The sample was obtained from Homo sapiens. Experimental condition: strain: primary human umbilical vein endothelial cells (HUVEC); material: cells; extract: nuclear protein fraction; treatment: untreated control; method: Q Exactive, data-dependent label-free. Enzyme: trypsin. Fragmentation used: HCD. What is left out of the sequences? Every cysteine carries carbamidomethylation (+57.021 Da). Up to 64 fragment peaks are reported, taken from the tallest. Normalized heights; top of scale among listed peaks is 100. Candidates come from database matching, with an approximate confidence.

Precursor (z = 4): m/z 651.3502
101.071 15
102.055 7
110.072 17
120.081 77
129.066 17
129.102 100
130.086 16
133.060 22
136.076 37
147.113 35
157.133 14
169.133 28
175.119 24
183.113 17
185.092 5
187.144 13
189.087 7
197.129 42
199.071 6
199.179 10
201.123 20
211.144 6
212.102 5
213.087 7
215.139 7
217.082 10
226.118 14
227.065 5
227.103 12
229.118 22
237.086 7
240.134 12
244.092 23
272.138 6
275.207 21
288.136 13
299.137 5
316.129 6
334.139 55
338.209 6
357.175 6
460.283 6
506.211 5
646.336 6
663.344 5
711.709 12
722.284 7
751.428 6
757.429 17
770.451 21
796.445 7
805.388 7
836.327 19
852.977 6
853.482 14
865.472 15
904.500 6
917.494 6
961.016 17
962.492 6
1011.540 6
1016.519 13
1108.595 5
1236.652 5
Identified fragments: 101.07 is imm(Q) | 102.06 is imm(E) | 120.08 is imm(F) | 129.10 is y1-H2O+ | 130.09 is y1-NH3+ | 147.11 is y1+ | 197.13 is a2+ | 275.21 is y2+ | 338.21 is b3+ | 357.18 is int. LDQ | 751.43 is y6+ | 796.45 is y13++ | 805.39 is b14++ | 852.98 is y14++ | 865.47 is y7+ | 917.49 is y15++ | 961.02 is y16++ | 1011.54 is y17++ | 1108.60 is y9+ | 1236.65 is y10+
Best match: [-17.0265]-QILDQTSEINKLQDKNSFLEKK (prob. 0.99)
PTMs: cyclisation to pyroglutamate on the N-terminus
Intensity explained: 41%
Backbone bonds with an ion: 13 of 21
Protein's organism: Homo sapiens
Neutral mass: 2601.372 Da
Residues the ladder does not order: Q1-L3, D4-Q5, N10-L12, S17-E20